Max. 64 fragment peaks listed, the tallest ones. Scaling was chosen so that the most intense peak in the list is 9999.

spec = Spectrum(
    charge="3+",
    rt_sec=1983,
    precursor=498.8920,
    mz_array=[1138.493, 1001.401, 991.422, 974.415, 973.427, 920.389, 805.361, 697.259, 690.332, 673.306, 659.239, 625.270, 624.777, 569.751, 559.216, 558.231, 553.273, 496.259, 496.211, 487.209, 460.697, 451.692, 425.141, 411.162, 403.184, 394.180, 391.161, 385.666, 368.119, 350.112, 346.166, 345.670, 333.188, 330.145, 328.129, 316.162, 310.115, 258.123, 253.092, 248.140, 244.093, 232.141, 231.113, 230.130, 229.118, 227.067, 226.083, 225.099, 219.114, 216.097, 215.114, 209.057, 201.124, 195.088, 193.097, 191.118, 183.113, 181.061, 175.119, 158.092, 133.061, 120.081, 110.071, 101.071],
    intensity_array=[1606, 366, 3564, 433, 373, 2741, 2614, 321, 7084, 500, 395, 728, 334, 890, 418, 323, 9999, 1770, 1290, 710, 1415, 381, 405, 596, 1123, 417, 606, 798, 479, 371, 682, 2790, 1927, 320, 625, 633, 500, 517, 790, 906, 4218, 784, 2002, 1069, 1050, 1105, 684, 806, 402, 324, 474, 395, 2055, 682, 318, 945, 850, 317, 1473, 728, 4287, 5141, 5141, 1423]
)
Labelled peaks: 175.119 is y1 | 232.141 is y2 | 333.188 is y3 | 553.273 is y5 | 690.332 is y6 | 345.670 is y6++ | 805.361 is y7 | 403.184 is y7++ | 920.389 is y8 | 460.697 is y8++ | 991.422 is y9 | 496.211 is y9++ | 1138.493 is y10 | 569.751 is y10++ | 229.118 is b2 | 158.092 is y1-NH3 | 215.114 is y2-NH3 | 316.162 is y3-NH3 | 673.306 is y6-NH3 | 394.180 is y7-H2O++ | 451.692 is y8-H2O++ | 487.209 is y9-H2O++ | 624.777 is y11-H2O++ | 625.270 is y11-NH3++ | 201.124 is a2 | 191.118 is internal-FA-CO | 195.088 is internal-HG | 216.097 is internal-DQ-CO | 219.114 is internal-FA | 225.099 is internal-DH-CO | 244.093 is internal-DQ | 253.092 is internal-DH | 310.115 is internal-DHG | 368.119 is internal-DDH | 391.161 is internal-DQF | 425.141 is internal-DDHG | 101.071 is Q immonium | 110.071 is H immonium | 120.081 is F immonium
Call: IDQFADDHGYTGR, 99%
Precursor error: +0.4 ppm | Intensity explained: 77% | Cleavages seen: 10 of 12 | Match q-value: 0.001 | Protein: Putative nickel-responsive regulator (nikR, A0A558G1C1) | Location: 16-28 | Organism: Haloferax volcanii | Measured neutral mass: 1493.654 Da

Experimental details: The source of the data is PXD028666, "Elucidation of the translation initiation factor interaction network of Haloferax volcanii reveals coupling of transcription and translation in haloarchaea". The sample comes from Haloferax volcanii. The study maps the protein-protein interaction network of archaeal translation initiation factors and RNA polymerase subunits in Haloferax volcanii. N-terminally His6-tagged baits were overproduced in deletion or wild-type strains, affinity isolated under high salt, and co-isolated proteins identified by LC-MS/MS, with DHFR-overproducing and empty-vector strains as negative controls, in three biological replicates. The sample: material: cytoplasmic extract, nickel affinity eluate; extract: His6-tag co-affinity isolation, tryptic digest. Peptides were produced with trypsin as the protease. Instrument and fragmentation method: LTQ Orbitrap Velos, HCD.